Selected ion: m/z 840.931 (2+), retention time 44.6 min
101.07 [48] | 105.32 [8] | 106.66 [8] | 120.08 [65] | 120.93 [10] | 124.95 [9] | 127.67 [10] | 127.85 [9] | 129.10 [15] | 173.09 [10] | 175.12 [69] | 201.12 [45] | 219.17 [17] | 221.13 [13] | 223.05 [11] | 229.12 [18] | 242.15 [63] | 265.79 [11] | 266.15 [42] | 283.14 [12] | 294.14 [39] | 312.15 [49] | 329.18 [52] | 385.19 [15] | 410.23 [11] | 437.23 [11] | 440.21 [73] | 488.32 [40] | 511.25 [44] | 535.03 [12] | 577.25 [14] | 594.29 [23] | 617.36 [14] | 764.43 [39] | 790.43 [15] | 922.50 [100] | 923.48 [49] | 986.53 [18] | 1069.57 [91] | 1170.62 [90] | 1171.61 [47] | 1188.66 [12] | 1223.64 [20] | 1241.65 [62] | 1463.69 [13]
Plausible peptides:
1. [Gln->pyro-Glu]-QSLQATFGTFESILR	almost certain
Modifications: cyclisation to pyroglutamate on the N-terminus | Molecular formula: C76H117N19O24 | Explained intensity: 72% | Backbone bonds with an ion: 9 of 14 | Taxon: Homo sapiens | Measured neutral mass: 1679.847 Da | Residues the ladder does not order: Q1-L3, G8-T9, S12-L14
Peak labels: [(175.12, "y1"), (488.32, "y4"), (617.36, "y5"), (764.43, "y6"), (922.50, "y8"), (1069.57, "y9"), (1170.62, "y10"), (1241.65, "y11"), (312.15, "b3"), (440.21, "b4"), (511.25, "b5"), (1223.64, "y11-H2O"), (294.14, "b3-H2O"), (594.29, "b6-H2O"), (173.09, "internal AT"), (201.12, "internal SL"), (242.15, "internal LQ"), (329.18, "internal SLQ"), (101.07, "imm Q"), (120.08, "imm F")]

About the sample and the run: Organism(s): Homo sapiens. Conditions of this sample: run type: fraction series; strain: MHCC97H; material: cells; health: hepatocellular carcinoma; method: Q Exactive, data-dependent LC-MS/MS. Fragmentation mode: HCD.